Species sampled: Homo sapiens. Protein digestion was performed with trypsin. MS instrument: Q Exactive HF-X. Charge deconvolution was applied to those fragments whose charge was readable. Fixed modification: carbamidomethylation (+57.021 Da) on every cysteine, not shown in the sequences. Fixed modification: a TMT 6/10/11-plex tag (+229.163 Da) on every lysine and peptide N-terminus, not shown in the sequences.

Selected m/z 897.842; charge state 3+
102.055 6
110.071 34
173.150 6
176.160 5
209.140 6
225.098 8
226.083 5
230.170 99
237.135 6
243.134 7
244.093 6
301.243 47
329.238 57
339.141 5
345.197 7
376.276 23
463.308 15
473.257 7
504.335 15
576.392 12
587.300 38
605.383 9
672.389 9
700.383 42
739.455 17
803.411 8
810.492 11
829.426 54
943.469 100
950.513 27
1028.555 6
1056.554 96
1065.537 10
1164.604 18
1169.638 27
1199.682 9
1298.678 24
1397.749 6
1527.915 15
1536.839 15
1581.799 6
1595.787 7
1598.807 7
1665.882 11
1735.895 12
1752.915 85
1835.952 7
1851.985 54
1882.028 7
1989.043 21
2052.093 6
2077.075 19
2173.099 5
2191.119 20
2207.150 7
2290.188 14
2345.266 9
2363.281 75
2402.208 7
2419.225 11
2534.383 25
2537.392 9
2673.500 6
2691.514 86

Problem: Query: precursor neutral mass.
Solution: 2690.504 Da, obtained as 3 × (m/z − 1.00728).

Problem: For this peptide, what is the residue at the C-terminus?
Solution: That is lysine (K).

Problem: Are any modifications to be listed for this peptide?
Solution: No modifications to list.

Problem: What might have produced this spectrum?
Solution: VPTISINKTDGCHAYLSK (99%)

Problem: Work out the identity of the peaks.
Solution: y(1) +K (376.276), y(2) +S (463.308), y(3) +L (576.392), y(4) +Y (739.455), y(5) +A (810.492), y(8) +GCH (1164.604), y(12) (1851.985), y(14) +SI (2052.093), y(17) +PTI (2363.281), b(1) +V (329.238), b(10) (1527.915), b(13) +GCH (1882.028), y(17)-H2O (2345.266), a(1) (301.243), precursor (2691.514), H immonium (110.071), whole tag (230.170)

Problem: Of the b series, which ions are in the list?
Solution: b1, b10 and b13.